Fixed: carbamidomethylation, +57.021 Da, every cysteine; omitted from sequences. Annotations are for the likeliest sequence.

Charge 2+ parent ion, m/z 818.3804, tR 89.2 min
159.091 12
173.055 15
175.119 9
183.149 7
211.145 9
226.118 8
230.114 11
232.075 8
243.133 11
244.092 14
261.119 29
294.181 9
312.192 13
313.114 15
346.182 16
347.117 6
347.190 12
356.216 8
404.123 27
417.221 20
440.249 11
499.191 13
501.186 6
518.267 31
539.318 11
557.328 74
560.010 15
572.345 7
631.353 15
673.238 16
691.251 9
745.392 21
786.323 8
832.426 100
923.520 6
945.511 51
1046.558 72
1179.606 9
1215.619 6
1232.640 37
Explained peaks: 175.119: y1; 346.182: y3; 417.221: y4; 518.267: y5; 631.353: y6; 745.392: y7; 832.426: y8; 945.511: y9; 1046.558: y10; 1232.640: y11; 173.055: b1; 244.092: b2; 404.123: b3; 691.251: b5; 1215.619: y11-NH3; 673.238: b5-H2O; 786.323: b6-H2O; 230.114: int TAG; 232.075: int AC; 347.117: int CW; 159.091: Imm-W
Peptide matches:
1. [+43.0058]-EACWTISNITAGNR	0.99
Elemental formula: C67H106N22O24S | Matched intensity: 65% | Measured neutral mass: 1634.746 Da | Stretches of unproven order: G12-N13

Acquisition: Species of origin: Homo sapiens. Experimental condition: strain: NB4; material: cells; medium: RPMI-1640; method: label-free nanoLC-MS/MS, Q Exactive, Top10 HCD. Peptides were produced with trypsin as the protease. Fragmentation mode: HCD.